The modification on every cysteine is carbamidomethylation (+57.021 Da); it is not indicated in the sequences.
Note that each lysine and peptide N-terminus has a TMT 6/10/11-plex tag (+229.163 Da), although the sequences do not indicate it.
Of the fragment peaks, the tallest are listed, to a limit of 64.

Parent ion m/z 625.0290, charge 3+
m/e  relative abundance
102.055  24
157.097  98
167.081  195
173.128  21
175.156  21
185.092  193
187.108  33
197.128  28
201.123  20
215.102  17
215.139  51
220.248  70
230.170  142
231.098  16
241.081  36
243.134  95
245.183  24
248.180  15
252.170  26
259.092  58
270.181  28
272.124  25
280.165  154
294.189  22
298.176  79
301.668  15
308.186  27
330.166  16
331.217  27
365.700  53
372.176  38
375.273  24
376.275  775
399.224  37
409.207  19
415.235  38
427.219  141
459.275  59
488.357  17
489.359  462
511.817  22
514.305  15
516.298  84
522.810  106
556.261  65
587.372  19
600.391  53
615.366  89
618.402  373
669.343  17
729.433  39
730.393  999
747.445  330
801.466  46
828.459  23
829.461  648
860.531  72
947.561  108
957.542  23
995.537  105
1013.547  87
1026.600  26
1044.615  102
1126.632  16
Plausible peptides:
  TQGVDVPSLEELK	high, 99%
Modifications: only the fixed ones | Share of listed intensity explained: 93% | Backbone bonds with an ion: 12 of 12 | Taxon: Oceanidesulfovibrio marinus
Fragment annotation: b5+ at 730.393; y1+ at 376.275; b6+ at 829.461; y2+ at 489.359; y3+ at 618.402; y4+ at 747.445; int PS-H2O at 167.081; int PS at 185.092; int PSL-H2O at 280.165; tag ion at 230.170; int PSLE at 427.219; y6+ at 947.561; y7++ at 522.810; b8-H2O+ at 995.537; y7+ at 1044.615; int GV at 157.097; int LE at 243.134; b4+ at 615.366; b8+ at 1013.547; b3+ at 516.298; int PSL at 298.176; y5+ at 860.531; int PSLEE at 556.261; b2+ at 459.275; int EE at 259.092; y3-H2O+ at 600.391; int LE-CO at 215.139; a6+ at 801.466; y4-H2O+ at 729.433; int LEE at 372.176; int EE-H2O at 241.081; int VD-CO at 187.108; int VP at 197.128; b1+ at 331.217; y7-H2O+ at 1026.600; int GVD at 272.124; Imm-E at 102.055; y2++ at 245.183; int SL-CO at 173.128; int SL at 201.123; a4+ at 587.372; int PSLEEL at 669.343; int VD at 215.102; int SLE at 330.166; b9+ at 1126.632; int EE-CO at 231.098

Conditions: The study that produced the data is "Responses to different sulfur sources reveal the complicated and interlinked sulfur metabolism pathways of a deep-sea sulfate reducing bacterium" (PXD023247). Source organism: Oceanidesulfovibrio marinus. The sample: run type: fraction series; strain: CS1; material: cells. Digestion was done with trypsin. Fragmentation was carried out by HCD, with Q Exactive Plus as the instrument.